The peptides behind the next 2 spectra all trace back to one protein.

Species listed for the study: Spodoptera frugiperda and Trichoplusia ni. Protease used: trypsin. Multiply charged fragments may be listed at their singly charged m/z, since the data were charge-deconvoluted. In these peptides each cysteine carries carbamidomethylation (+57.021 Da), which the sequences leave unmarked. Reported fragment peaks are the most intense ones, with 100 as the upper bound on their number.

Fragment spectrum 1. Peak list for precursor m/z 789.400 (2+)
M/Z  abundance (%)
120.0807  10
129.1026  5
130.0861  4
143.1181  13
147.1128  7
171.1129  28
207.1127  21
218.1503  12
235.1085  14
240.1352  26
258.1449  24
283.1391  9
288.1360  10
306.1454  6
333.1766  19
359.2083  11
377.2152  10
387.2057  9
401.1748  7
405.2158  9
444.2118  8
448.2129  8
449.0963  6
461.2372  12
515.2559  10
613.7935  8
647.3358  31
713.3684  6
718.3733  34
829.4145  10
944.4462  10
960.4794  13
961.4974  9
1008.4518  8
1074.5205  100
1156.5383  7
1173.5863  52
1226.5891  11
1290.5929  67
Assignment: VASFVNNQASVQDAK, probability 0.99
Fragment annotation:
120.0807: imm. F
129.1026: y1-H2O
130.0861: y1-NH3
143.1181: a2
147.1128: y1
171.1129: b2
207.1127: internal SF-CO
218.1503: y2
235.1085: internal SF
240.1352: b3-H2O
258.1449: b3
288.1360: internal ASF-H2O
306.1454: internal ASF
333.1766: y3
387.2057: b4-H2O
401.1748: internal NQAS
405.2158: b4
444.2118: y4-NH3
461.2372: y4
647.3358: y6
718.3733: y7
960.4794: y9
1074.5205: y10
1173.5863: y11

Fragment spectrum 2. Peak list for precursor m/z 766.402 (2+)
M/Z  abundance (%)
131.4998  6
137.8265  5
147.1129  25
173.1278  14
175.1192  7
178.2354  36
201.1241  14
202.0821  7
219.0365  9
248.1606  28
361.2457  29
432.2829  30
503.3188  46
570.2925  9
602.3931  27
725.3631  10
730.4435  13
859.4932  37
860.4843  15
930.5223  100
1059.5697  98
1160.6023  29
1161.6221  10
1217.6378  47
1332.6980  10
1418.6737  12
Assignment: ISNGTEAEQVAALTK, probability 0.99
Fragment annotation:
147.1129: y1
173.1278: a2
201.1241: b2
202.0821: internal SN
248.1606: y2
361.2457: y3
432.2829: y4
503.3188: y5
602.3931: y6
730.4435: y7
859.4932: y8
930.5223: y9
1059.5697: y10
1160.6023: y11
1217.6378: y12

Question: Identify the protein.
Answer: Engulfment and cell motility protein 1 (LOC113497273, A0A7E5VW33, Trichoplusia ni).

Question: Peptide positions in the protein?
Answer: ISNGTEAEQVAALTK (108-122), VASFVNNQASVQDAK (188-202).

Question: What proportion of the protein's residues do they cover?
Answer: Coverage by residue: 30 of 743 (4%).